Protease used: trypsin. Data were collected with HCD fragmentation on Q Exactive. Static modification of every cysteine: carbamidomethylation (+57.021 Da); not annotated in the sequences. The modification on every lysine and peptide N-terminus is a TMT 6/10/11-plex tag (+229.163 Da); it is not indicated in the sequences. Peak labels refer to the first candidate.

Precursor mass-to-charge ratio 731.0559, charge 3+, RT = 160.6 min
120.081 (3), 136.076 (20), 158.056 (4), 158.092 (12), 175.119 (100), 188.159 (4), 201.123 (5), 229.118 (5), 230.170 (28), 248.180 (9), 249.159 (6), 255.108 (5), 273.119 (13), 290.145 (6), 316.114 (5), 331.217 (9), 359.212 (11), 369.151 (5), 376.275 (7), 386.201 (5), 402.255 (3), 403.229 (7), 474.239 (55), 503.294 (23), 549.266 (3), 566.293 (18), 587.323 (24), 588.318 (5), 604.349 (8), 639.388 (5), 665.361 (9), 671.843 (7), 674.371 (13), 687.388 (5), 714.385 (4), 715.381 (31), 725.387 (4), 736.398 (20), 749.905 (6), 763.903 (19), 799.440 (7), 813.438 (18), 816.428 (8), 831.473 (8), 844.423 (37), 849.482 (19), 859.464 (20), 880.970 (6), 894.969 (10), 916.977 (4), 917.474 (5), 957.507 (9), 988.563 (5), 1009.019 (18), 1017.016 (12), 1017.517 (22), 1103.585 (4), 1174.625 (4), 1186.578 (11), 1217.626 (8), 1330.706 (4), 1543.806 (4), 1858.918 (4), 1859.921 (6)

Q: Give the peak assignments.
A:
mz,ion
175.119,y1
290.145,y2
403.229,y3
566.293,y4
665.361,y5
736.398,y6
849.482,y7
503.294,y8^2
674.371,y11^2
859.464,y14^2
916.977,y15^2
359.212,b1
474.239,b2
587.323,b3
715.381,b4
844.423,b5
957.507,b6
1186.578,b8
671.843,b9^2
763.903,b11^2
813.438,b12^2
894.969,b13^2
1009.019,b15^2
158.092,y1-17
273.119,y2-17
386.201,y3-17
549.266,y4-17
831.473,y7-18
988.563,y8-17
1103.585,y9-17
1217.626,y10-17
1330.706,y11-17
331.217,a1
687.388,a4
816.428,a5
725.387,parent-17^3
201.123,int DL-28
229.118,int DL
136.076,imm(Y)
230.170,tag ion
917.474,y15^2 13C

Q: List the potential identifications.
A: EDLQELNDRLAVYIDR (prob. 0.99)